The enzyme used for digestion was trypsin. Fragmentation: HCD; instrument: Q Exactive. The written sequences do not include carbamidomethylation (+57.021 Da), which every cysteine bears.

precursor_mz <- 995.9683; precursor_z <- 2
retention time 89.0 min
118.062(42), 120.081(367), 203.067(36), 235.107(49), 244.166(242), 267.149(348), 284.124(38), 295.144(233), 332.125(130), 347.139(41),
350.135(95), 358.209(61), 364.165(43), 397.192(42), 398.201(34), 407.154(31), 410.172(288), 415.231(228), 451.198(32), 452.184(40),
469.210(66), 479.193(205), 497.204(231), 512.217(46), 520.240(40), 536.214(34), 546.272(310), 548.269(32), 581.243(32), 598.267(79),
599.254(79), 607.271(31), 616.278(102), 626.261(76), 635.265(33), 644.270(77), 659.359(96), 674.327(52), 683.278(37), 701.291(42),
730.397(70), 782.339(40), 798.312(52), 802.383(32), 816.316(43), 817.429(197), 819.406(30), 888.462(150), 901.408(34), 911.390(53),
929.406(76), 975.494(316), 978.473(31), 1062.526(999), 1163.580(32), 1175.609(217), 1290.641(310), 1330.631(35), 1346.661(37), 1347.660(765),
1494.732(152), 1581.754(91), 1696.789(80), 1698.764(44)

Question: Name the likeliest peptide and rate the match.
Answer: {"FFDSFGN(+0.98)LSSASAIMGNPK": "secure, 99%"}

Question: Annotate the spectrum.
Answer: y2 = 244.17, y3 = 358.21, y4 = 415.23, y5 = 546.27, y6 = 659.36, y7 = 730.40, y8 = 817.43, y9 = 888.46, y10 = 975.49, y11 = 1062.53, y12 = 1175.61, y13 = 1290.64, y14 = 1347.66, y14^2+ = 674.33, y15 = 1494.73, y16 = 1581.75, y17 = 1696.79, b2 = 295.14, b3 = 410.17, b4 = 497.20, b5 = 644.27, b6 = 701.29, b7 = 816.32, b8 = 929.41, y4-NH3 = 398.20, y14-NH3 = 1330.63, b4-H2O = 479.19, b5-H2O = 626.26, b6-H2O = 683.28, b7-H2O = 798.31, b8-H2O = 911.39, a2 = 267.15, a4 = 469.21, a5 = 616.28, a8 = 901.41, int. DS = 203.07, int. SF = 235.11, int. FDS-H2O = 332.13, int. FDS = 350.14, int. DSFG = 407.15, Imm-F = 120.08

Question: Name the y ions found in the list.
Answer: y2, y3, y4, y5, y6, y7, y8, y9, y10, y11, y12, y13, y14, y15, y16 and y17.

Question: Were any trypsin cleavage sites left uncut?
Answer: None.

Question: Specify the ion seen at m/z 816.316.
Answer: That peak, m/z 816.316, is b7: the first 7 residues (FFDSFGN), charge 1+.

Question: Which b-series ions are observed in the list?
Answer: b2, b3, b4, b5, b6, b7 and b8.